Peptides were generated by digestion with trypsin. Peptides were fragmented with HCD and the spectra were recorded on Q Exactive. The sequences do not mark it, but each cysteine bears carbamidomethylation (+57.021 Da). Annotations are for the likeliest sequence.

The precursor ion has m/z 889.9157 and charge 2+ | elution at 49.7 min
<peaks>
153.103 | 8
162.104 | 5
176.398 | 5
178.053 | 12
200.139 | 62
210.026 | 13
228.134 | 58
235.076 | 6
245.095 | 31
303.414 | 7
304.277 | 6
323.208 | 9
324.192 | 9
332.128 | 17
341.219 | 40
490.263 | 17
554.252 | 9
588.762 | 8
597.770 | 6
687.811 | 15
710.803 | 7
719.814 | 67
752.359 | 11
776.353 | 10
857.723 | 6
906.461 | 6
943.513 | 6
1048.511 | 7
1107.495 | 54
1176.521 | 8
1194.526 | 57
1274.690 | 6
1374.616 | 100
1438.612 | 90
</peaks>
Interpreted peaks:
| m/z | ion |
|---|---|
| 490.263 | y4 |
| 752.359 | y6 +FD |
| 1107.495 | y9 +PEE |
| 554.252 | y9²⁺ |
| 1194.526 | y10 +S |
| 597.770 | y10²⁺ |
| 1438.612 | y12 +PM[+15.9949] |
| 719.814 | y12²⁺ |
| 776.353 | y13²⁺ +L |
| 228.134 | b2 +NL |
| 341.219 | b3 +L |
| 1176.521 | y10-H2O |
| 588.762 | y10-H2O²⁺ |
| 1374.616 | y12-CH4SO |
| 687.811 | y12-CH4SO²⁺ |
| 710.803 | y12-H2O²⁺ |
| 323.208 | b3-H2O |
| 324.192 | b3-NH3 |
| 200.139 | a2 |
| 235.076 | M[+15.9949]S internal |
| 245.095 | PM[+15.9949] internal |
| 332.128 | PM[+15.9949]S internal |
Peptide: NLLPM[+15.9949]SPEEFDEVSR, probability 90%
Mods: oxidation on M5
Monoisotopic mass: 1777.8193 Da
Error: -1.4 ppm
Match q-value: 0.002
Protein: Signal transducer and activator of transcription 1-alpha/beta (STAT1, P42224)
Location: 722-736
Termini: one end was not made by the enzyme
Residues the ladder does not order: N1-L2, P4-M5, P7-E9, F10-D11, E12-R15